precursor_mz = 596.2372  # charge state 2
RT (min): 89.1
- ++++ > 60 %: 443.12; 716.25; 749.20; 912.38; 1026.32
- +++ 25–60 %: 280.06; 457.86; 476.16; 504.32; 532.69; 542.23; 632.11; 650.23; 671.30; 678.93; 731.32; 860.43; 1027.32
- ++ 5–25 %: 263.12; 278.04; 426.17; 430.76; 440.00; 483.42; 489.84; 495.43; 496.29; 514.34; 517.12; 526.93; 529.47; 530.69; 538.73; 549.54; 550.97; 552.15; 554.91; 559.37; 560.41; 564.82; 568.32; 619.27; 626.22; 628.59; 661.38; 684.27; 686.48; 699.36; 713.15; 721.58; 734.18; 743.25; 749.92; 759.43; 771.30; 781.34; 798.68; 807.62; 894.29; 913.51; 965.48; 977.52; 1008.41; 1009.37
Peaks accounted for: y2 at 280.06 | y3 at 443.12 | y4 at 542.23 | y5 at 716.25 | b5 at 476.16 | b6 at 650.23 | b7 at 749.20 | b8 at 912.38 | b9 at 1026.32 | b6-H2O at 632.11 | b8-H2O at 894.29 | b9-H2O at 1008.41 | b8 M+1 at 913.51 | b9 M+1 at 1027.32
Possible sequences: {"SDDGTC[Propionamide]VYNF": "strong, 90%"}
Precursor error: +4.1 ppm; Intensity explained: 44%; Bond coverage: 5 of 9; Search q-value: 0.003; From protein: Ribulose bisphosphate carboxylase/oxygenase activase, chloroplastic (RCA, P10896); Position in protein: 465-474; Residues whose order the peaks leave open: S1-T5

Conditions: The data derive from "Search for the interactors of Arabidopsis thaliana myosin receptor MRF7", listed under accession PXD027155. The sample is from Arabidopsis thaliana. The sample: strain: Col-0; material: whole seedlings; genotype: overexpression of GFP-ΔMRF7 (lacking DUF593); treatment: GFP-Trap pull-down; time: 2 weeks; medium: half-strength MS agar; extract: GFP-Trap co-immunoprecipitate, in-gel trypsin digest. Protease used: trypsin. Data were collected with CID fragmentation on LTQ Orbitrap Velos. The fragment scans are low resolution (about ±0.5 m/z).